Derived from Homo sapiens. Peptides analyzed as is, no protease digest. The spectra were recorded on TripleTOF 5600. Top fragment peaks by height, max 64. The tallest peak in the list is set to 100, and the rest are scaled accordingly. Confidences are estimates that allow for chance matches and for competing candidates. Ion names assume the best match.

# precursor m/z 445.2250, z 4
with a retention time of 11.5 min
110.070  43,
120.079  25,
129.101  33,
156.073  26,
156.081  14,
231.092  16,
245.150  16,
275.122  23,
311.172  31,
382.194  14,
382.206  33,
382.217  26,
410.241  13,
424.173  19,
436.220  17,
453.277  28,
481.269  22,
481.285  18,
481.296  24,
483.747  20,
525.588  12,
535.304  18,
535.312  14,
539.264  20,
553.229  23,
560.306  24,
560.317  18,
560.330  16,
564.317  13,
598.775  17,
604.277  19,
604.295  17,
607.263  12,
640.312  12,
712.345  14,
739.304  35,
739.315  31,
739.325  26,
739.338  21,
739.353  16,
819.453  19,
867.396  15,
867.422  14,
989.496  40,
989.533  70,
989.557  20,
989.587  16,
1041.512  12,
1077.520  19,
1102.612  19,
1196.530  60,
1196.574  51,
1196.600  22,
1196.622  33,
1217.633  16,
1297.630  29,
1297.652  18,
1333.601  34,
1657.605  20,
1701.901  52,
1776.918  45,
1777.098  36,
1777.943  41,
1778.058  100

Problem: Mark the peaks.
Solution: [(156.073, "y1"), (424.173, "y3"), (553.229, "y4"), (739.315, "y6"), (867.422, "y7"), (483.747, "y8^2"), (1196.574, "y10"), (598.775, "y10^2"), (1297.630, "y11"), (382.206, "b4"), (481.269, "b5"), (275.122, "y2-H2O"), (1077.520, "y9-H2O"), (539.264, "y9-H2O^2"), (640.312, "y11-H2O^2"), (564.317, "b6-H2O"), (453.277, "a5"), (311.172, "int PVN"), (410.241, "int PVNV"), (110.070, "imm(H)")]

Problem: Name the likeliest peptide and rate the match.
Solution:
  APVNVTTEVKSVEMHH, probability 99%